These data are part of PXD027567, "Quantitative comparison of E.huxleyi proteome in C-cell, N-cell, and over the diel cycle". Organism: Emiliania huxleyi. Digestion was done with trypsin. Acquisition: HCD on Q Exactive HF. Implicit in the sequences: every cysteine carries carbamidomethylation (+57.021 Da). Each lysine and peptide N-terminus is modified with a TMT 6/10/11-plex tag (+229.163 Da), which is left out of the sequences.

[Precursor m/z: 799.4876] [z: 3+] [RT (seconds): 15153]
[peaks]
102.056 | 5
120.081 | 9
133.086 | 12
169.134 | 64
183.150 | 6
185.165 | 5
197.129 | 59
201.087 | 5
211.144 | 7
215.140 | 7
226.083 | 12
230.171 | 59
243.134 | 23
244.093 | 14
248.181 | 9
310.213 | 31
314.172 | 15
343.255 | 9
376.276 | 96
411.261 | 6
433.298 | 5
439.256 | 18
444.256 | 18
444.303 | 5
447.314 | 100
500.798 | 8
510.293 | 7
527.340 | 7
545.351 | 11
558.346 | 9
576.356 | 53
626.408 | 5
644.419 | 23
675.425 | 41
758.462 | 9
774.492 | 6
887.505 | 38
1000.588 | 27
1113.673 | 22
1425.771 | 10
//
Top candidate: LTTVNELLPVLEAVVEAK (0.99)
Mods: only the fixed ones
Molecular formula: C104[13C]8H192N22[15N]2O32
Theoretical neutral mass: 2395.4344 Da
Mass error: +2.8 ppm
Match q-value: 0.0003
Precursor neutral mass: 2395.441 Da
Order taken from the database: P9-A13
Interpreted peaks: 102.056: immonium E, 169.134: int(PV-CO), 183.150: int(LP-CO), 197.129: int(PV), 201.087: int(EA), 211.144: int(LP), 215.140: int(EL-CO), 226.083: int(NE-H2O), 230.171: cleaved tag, 243.134: int(EL), 244.093: int(NE), 310.213: int(LPV), 314.172: int(LEA), 343.255: b1, 376.276: y1, 439.256: int(PVLE), 444.303: b2, 447.314: y2, 510.293: int(PVLEA), 527.340: b3-H2O, 545.351: b3, 558.346: y3-H2O, 576.356: y3, 626.408: b4-H2O, 644.419: b4, 675.425: y4, 758.462: b5, 774.492: y5, 887.505: b6, 1000.588: b7, 1113.673: b8